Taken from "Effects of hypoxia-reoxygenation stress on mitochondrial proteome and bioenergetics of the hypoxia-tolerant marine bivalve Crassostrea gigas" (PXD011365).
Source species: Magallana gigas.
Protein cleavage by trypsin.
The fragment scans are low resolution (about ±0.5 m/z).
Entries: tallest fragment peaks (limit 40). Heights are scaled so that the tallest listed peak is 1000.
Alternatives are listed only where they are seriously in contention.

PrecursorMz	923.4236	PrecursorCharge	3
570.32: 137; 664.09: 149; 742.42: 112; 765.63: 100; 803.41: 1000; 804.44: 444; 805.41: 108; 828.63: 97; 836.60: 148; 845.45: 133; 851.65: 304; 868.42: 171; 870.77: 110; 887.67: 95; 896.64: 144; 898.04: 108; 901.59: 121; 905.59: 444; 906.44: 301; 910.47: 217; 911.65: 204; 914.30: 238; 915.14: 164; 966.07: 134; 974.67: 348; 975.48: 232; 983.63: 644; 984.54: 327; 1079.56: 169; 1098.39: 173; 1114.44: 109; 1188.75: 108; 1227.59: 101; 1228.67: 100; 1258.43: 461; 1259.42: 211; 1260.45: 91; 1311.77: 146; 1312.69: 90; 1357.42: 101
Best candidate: AYHEQLSVGEITNSC[Carbamidomethyl]FEPANQM[Oxidation]VK
P(correct): 90%
PTMs: carbamidomethylation on C15 and oxidation on M22
Chemical formula: C118H182N32O41S2
Theoretical neutral mass: 2767.2582 Da
Matched intensity: 43%
Backbone bonds with an ion: 9 of 23
Residues the ladder does not order: A1-L6, S7-E10, T12-N13, F16-E17, P18-Q21, M22-V23
Ion assignments: y11^2 (664.09), b6 (742.42), b14^2 (765.63), y7 (803.41), y7+i (804.44), b15-H2O^2 (836.60), b15^2 or y22^3 (845.45), b17-H2O^2 (974.67), b17^2 (983.63), y9 (1079.56), b10 (1114.44), b21^2 (1188.75), b11 (1227.59), b23^2 (1311.77)